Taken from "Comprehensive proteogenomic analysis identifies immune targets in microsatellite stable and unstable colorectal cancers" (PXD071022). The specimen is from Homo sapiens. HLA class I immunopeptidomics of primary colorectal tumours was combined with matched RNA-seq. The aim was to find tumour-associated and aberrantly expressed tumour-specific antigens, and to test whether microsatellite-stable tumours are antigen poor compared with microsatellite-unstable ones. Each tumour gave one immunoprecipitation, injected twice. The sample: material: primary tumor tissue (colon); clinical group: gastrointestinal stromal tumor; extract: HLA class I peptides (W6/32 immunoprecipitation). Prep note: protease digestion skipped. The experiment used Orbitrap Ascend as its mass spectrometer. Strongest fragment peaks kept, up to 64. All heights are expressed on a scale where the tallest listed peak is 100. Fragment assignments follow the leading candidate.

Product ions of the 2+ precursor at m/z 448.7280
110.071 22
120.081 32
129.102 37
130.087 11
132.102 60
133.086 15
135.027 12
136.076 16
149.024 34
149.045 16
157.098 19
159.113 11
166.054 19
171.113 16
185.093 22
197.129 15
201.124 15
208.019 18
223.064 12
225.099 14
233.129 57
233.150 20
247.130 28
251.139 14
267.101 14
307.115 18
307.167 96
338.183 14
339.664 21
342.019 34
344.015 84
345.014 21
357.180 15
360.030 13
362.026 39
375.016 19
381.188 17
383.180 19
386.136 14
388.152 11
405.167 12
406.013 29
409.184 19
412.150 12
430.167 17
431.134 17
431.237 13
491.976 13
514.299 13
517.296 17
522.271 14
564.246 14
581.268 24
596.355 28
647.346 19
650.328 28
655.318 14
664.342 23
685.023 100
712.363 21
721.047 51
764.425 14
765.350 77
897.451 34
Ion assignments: 132.10 is y(1) +L | 247.13 is y(2) +D | 712.36 is y(7) | 185.09 is b(2) +SP | 409.18 is b(4) +SH | 522.27 is b(5) +L | 650.33 is b(7) +GA | 765.35 is b(8) +D | 383.18 is b(8)²⁺ | 357.18 is y(4)-H2O | 157.10 is a(2) | 381.19 is a(4) | 338.18 is internal-SHL | 110.07 is immonium H
Match: SPSHLGADL - 0.98
Precursor mass error: +1.7 ppm
Share of listed intensity explained: 23%
Backbone bonds with an ion: 5 of 8
Taxon: Homo sapiens
Observed mass: 895.441 Da
Order not shown by the fragments: S1-P2, S3-H4, G6-A7